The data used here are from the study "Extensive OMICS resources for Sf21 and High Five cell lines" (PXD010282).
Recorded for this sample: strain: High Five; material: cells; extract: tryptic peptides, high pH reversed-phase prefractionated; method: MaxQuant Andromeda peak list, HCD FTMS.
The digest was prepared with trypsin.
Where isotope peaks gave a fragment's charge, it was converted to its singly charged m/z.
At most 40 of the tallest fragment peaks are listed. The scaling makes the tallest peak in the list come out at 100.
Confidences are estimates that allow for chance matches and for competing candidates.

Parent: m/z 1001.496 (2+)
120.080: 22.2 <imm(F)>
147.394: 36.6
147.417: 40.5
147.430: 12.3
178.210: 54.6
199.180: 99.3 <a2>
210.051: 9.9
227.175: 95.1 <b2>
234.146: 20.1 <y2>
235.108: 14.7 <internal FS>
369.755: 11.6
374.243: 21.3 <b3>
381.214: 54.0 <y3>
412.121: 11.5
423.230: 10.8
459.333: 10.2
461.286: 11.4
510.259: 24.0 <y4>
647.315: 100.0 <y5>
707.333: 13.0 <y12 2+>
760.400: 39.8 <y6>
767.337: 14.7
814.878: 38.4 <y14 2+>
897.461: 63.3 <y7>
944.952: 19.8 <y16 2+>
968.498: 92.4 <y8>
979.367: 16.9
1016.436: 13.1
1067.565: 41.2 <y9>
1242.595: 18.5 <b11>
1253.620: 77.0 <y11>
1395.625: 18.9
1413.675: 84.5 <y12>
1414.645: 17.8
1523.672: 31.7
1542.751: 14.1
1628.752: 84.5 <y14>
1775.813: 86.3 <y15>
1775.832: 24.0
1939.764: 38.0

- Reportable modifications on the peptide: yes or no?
  Yes, the peptide bears carbamidomethylation on C6.

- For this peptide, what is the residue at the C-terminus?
  Lysine, written K.

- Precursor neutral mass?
  (m/z − 1.00728) × 2 = 2000.977 Da.

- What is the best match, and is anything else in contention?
  LLFSQC[+57.0215]GEVAHIHEFSK (confidence 99%)

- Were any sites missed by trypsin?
  No site was missed.

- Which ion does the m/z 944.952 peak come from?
  Peak m/z 944.952 -> y16 2+: the last 16 residues (LFSQCGEVAHIHEFSK), charge 2+.

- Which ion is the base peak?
  The ion y5 gives the peak at m/z 647.315; it corresponds to the last 5 residues (HEFSK), charge 1+.